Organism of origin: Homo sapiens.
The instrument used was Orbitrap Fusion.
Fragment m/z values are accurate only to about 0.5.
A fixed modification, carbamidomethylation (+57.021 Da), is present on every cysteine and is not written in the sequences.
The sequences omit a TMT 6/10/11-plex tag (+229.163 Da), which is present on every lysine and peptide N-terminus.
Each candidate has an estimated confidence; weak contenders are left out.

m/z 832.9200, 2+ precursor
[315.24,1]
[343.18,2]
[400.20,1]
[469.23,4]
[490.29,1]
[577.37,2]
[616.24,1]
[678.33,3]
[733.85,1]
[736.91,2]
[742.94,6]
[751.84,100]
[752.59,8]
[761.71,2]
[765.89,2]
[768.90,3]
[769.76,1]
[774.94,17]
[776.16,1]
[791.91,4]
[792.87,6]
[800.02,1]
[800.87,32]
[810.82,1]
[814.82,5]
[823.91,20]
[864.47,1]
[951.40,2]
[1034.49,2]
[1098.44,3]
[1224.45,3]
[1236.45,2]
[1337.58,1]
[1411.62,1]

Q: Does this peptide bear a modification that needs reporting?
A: Yes (phosphorylation on S3 and oxidation on M4).

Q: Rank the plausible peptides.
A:
1. IGS[+79.9663]M[+15.9949]SSVTSNK | almost certain, 98%

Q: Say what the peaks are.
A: 343.18 is b1, 469.23 is b3-98, 490.29 is y2, 577.37 is y3, 616.24 is b4-98, 678.33 is y4, 823.91 is parent-18^2+, 1098.44 is y8, 1224.45 is y10-98